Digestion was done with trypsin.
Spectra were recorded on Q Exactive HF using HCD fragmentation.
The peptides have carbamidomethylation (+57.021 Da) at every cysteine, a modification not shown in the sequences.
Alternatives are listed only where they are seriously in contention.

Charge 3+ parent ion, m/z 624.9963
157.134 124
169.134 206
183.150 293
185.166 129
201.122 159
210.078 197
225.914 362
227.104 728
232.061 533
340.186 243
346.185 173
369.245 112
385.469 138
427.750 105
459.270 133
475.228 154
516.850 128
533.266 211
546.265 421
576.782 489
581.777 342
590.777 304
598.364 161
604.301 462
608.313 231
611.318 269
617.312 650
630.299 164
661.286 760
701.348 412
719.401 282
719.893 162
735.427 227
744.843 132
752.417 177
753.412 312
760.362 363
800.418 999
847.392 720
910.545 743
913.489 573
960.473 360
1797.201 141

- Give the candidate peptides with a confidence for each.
  #1 KGDTVEAVILSVDAEGNR, probability 99%

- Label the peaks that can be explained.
  346.185 (y3) | 475.228 (y4) | 546.265 (y5) | 630.299 (b6) | 661.286 (y6) | 701.348 (b7) | 760.362 (y7) | 800.418 (b8) | 847.392 (y8) | 913.489 (b9) | 960.473 (y9)

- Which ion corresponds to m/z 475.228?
  The peak at m/z 475.228 is the ion y4, which here means the last 4 residues (EGNR), charge 1+.

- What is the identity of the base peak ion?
  The annotation at m/z 800.418 is b8, which stands for the first 8 residues (KGDTVEAV), charge 1+.